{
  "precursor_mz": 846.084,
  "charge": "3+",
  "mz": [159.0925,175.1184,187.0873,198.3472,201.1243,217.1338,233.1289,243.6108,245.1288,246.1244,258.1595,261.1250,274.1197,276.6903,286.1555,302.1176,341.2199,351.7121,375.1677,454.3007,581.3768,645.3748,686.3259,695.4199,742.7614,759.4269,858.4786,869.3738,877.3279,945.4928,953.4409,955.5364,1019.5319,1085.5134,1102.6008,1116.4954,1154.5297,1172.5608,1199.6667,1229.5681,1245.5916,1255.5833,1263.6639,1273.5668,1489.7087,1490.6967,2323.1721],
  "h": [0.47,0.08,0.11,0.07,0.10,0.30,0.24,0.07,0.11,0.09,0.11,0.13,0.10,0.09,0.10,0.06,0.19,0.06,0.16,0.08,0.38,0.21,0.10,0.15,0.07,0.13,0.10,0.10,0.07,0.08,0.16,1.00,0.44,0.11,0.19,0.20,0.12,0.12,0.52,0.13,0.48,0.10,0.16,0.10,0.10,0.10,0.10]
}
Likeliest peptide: VWEDRPSSAGSTPFPYNPLIM(+15.99)R
Conf.: 90%
Mods: oxidation on M21 | Molecular formula: C114H170N30O34S | Intensity explained: 58% | Backbone bonds with an ion: 8 of 21 | Source protein: Nuclear receptor corepressor 2 (NCOR2, Q9Y618) | Species: Homo sapiens | Order taken from the database: V1-W2, E3-R5, P6-G10, S11-T12, P13-F14, P15-Y16, P18-M21
Fragment matches: 175.1184 y1 | 645.3748 y5 | 759.4269 y6 | 1019.5319 y8 | 1263.6639 y10 | 286.1555 b2 | 686.3259 b5 | 1085.5134 b10 | 1273.5668 b12 | 581.3768 y5-CH4SO | 695.4199 y6-CH4SO | 858.4786 y7-CH4SO | 955.5364 y8-CH4SO | 1102.6008 y9-CH4SO | 1154.5297 b11-H2O | 1255.5833 b12-H2O | 1172.5608 b21-H2O++ | 258.1595 a2 | 1245.5916 a12 | 375.1677 int PYN | 159.0925 imm(W)

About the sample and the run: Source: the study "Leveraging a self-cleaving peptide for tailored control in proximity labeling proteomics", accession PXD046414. organism=Homo sapiens. Recorded for this sample: material: cells; extract: streptavidin pull-down of biotinylated proteins. Proteins were digested with trypsin. The instrument used was Q Exactive HF. These are deconvoluted peaks, so an ion of higher charge, the precursor included, can appear at its 1+ m/z.